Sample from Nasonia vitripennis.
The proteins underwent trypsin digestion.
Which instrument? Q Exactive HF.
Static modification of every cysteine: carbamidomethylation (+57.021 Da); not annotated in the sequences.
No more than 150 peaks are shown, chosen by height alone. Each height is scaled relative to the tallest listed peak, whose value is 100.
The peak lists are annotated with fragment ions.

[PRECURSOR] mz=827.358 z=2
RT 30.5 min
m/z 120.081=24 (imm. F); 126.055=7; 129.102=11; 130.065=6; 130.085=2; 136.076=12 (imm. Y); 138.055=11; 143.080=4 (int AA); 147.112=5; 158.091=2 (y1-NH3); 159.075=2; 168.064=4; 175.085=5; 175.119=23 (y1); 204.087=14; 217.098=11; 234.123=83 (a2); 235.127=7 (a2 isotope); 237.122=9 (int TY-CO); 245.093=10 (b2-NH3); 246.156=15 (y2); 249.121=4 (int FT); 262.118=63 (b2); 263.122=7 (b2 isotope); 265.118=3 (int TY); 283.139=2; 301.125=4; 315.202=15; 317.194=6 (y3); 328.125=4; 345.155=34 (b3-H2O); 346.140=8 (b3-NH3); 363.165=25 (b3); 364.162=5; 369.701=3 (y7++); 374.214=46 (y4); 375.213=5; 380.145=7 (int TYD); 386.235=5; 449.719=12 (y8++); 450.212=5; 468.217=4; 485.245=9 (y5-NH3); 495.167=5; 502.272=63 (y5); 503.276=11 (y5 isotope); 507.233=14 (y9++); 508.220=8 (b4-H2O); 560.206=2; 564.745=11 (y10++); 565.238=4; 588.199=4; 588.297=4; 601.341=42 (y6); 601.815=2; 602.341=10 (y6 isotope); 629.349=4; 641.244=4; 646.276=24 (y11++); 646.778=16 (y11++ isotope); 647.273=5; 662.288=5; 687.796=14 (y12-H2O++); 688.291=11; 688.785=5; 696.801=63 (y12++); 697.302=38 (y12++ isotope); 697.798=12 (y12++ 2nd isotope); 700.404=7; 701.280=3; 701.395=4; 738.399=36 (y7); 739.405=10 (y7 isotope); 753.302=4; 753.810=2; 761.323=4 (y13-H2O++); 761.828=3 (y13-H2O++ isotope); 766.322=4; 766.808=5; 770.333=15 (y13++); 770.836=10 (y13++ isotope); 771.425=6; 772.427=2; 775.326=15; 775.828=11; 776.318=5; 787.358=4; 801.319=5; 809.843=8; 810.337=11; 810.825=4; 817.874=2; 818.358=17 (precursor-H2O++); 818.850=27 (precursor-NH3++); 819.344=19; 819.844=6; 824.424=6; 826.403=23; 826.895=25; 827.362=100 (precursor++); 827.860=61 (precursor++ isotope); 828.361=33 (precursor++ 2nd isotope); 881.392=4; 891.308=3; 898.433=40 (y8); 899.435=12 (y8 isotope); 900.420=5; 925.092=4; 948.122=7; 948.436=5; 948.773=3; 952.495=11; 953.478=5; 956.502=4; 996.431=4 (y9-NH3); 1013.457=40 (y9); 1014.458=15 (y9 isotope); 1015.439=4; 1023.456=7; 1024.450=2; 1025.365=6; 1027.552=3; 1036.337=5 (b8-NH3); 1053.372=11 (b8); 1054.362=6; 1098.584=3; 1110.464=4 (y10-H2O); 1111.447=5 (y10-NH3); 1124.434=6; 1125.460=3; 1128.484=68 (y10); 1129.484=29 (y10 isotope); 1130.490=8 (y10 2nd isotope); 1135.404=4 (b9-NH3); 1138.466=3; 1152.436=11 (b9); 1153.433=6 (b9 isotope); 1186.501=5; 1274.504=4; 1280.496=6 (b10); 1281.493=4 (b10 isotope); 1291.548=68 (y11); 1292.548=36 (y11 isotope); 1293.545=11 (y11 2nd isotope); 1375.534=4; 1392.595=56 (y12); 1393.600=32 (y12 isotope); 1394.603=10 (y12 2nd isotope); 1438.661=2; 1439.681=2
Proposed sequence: NFTYDDCHVQGAAR (99%)
Share of listed intensity explained: 76%; Protein: NADH dehydrogenase [ubiquinone] 1 alpha subcomplex subunit 9, mitochondrial (100117594, A0A7M6W8F5); Position in protein: 142-155; Organism: Nasonia vitripennis; Observed mass: 1652.701 Da